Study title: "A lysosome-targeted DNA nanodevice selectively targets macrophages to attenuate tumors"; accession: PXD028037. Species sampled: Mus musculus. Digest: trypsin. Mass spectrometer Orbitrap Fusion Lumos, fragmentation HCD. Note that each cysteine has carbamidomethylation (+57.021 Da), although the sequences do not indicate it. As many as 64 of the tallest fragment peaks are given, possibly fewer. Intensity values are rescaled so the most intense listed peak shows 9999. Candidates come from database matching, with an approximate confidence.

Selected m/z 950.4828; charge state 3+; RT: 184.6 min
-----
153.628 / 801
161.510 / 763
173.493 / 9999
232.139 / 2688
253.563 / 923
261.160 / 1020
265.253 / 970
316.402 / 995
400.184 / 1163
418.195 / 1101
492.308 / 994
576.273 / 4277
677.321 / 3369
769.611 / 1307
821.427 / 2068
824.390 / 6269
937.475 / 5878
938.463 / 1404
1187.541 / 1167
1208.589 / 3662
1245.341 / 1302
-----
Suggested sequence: LFENQLSGPESIVNIGDVLFTGTADGR
Confidence in the match: 90%
Molecular formula: C125H197N33O43
Monoisotopic mass: 2848.4243 Da
Mass error: +0.8 ppm
Explained intensity: 54%
Backbone bonds with an ion: 7 of 26
Source protein: Adipocyte plasma membrane-associated protein (Apmap, Q9D7N9)
Location: 93-119
Species: Mus musculus
Precursor neutral mass: 2848.427 Da
Order not fixed by the main ion series: L1-F2, E3-I15, G16-V18, G22-D25, G26-R27
Fragment assignments:
-----
153.628 / 801 none
161.510 / 763 none
173.493 / 9999 none
232.139 / 2688 y2
253.563 / 923 none
261.160 / 1020 b2
265.253 / 970 none
316.402 / 995 none
400.184 / 1163 int. NIGD
418.195 / 1101 none
492.308 / 994 none
576.273 / 4277 y6
677.321 / 3369 y7
769.611 / 1307 none
821.427 / 2068 none
824.390 / 6269 y8
937.475 / 5878 y9
938.463 / 1404 none
1187.541 / 1167 none
1208.589 / 3662 y12
1245.341 / 1302 none
-----